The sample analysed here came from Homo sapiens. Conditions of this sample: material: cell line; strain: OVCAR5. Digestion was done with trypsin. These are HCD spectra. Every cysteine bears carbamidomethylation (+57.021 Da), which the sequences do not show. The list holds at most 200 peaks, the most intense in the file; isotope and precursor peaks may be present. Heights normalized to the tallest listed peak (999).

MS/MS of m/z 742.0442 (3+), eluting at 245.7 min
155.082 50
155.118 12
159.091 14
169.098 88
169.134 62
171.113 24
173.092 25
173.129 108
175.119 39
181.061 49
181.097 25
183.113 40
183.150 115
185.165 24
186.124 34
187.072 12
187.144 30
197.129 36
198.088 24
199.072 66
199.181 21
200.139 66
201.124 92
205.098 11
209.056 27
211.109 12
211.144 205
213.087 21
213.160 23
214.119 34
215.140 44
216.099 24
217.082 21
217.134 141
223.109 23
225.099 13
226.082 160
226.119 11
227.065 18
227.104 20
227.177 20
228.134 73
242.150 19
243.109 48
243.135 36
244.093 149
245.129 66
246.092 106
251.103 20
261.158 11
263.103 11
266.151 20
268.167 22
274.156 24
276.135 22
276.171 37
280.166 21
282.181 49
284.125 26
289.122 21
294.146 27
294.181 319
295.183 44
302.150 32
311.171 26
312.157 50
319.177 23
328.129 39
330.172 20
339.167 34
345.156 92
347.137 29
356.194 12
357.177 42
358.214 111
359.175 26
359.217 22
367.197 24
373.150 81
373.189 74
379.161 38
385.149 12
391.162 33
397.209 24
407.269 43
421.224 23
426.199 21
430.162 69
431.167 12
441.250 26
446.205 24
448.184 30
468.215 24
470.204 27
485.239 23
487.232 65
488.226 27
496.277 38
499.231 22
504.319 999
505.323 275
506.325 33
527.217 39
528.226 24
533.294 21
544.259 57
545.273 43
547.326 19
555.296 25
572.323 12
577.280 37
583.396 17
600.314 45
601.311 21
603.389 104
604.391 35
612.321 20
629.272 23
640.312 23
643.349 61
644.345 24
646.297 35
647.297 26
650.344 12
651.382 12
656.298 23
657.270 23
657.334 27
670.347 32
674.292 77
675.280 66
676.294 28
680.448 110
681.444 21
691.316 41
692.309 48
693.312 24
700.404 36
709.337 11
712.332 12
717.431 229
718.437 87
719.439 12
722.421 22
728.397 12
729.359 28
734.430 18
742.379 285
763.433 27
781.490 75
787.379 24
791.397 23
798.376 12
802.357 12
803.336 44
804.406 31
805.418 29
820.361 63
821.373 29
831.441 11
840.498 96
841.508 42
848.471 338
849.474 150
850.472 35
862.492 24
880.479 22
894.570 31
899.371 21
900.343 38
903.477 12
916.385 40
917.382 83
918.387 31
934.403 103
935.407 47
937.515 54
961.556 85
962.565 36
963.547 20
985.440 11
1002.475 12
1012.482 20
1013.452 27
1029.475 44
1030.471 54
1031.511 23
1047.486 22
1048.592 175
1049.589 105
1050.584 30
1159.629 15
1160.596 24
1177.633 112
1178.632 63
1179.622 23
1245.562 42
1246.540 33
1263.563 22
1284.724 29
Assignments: [(155.082, "internal GP"), (169.134, "internal VP-CO"), (173.129, "internal SL-CO"), (183.113, "internal SL-H2O"), (183.150, "internal PL-CO"), (186.124, "internal NV-CO"), (197.129, "internal VP"), (199.072, "internal ES-H2O"), (200.139, "internal NL-CO"), (201.124, "internal SL"), (205.098, "internal FG"), (211.144, "internal PL"), (214.119, "internal NV"), (215.140, "internal LE-CO"), (216.099, "a2"), (217.082, "internal ES"), (217.134, "internal PF-CO"), (226.082, "b2-H2O"), (227.065, "b2-NH3"), (228.134, "internal NL"), (243.109, "internal QN"), (243.135, "internal LE"), (244.093, "b2"), (245.129, "internal PF"), (246.092, "internal MN"), (261.158, "internal LF"), (276.135, "internal FQ"), (276.171, "y2-H2O"), (294.181, "y2"), (295.183, "y2+i"), (302.150, "internal FGP"), (311.171, "internal NVP"), (339.167, "internal NLE-H2O"), (356.194, "internal QNL"), (357.177, "internal NLE"), (358.214, "internal PLF"), (359.175, "internal LMN"), (359.217, "internal PLF+i"), (373.150, "b3-H2O"), (373.189, "internal PFQ"), (391.162, "b3"), (407.269, "y3"), (446.205, "internal SLMN"), (448.184, "b4"), (485.239, "internal QNLE"), (487.232, "internal PFQN"), (504.319, "y4"), (505.323, "y4+i"), (506.325, "y4+2i"), (600.314, "internal PFQNL"), (603.389, "y5"), (604.391, "y5+i"), (674.292, "b6-H2O"), (675.280, "b6-NH3"), (692.309, "b6"), (693.312, "b6+i"), (700.404, "y6-NH3"), (717.431, "y6"), (718.437, "y6+i"), (719.439, "y6+2i"), (729.359, "internal PFQNLE"), (802.357, "b7-H2O"), (803.336, "b7-NH3"), (820.361, "b7"), (831.441, "y7-NH3"), (848.471, "y7"), (849.474, "y7+i"), (850.472, "y7+2i"), (917.382, "b8-NH3"), (918.387, "b8-NH3+i"), (934.403, "b8"), (935.407, "b8+i"), (961.556, "y8"), (962.565, "y8+i"), (1029.475, "b9-H2O"), (1030.471, "b9-NH3"), (1047.486, "b9"), (1048.592, "y9"), (1049.589, "y9+i"), (1050.584, "y9+2i"), (1159.629, "y10-H2O"), (1160.596, "y10-NH3"), (1177.633, "y10"), (1178.632, "y10+i"), (1245.562, "b11-H2O"), (1246.540, "b11-NH3"), (1263.563, "b11")]
Candidate: ENFGPFQNLESLMNVPLFK
ID confidence: 0.99
Modifications: none; Elemental formula: C103H154N24O29S; Calculated mass: 2223.1034 Da; Precursor mass error: +3.3 ppm; Explained intensity: 66%; Backbone bonds with an ion: 15 of 18; Protein match: Transcription elongation factor, mitochondrial (TEFM, Q96QE5); Protein positions: 104-122; Precursor neutral mass: 2223.111 Da; Residues the ladder does not order: E1-N2, P5-F6, F18-K19